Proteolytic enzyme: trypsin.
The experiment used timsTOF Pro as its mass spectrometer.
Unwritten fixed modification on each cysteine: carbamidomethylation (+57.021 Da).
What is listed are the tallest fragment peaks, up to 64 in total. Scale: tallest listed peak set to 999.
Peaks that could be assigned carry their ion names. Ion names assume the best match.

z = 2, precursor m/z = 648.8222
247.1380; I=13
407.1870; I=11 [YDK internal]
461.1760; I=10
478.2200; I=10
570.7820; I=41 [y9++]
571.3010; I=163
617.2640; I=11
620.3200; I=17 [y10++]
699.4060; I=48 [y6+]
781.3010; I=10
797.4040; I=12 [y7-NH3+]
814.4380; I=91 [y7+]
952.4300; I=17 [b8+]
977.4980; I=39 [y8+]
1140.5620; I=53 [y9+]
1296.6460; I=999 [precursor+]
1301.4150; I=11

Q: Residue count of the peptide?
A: 11 residues long.

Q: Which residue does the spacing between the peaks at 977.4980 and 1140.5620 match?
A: The gap equals 163.0640 and corresponds to tyrosine (Y), which has a residue mass of 163.0633.

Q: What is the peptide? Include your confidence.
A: GVYYDKPEVAR
Certainty: very strong

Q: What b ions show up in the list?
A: b8.

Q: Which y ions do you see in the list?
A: y6, y7, y8, y9 and y10.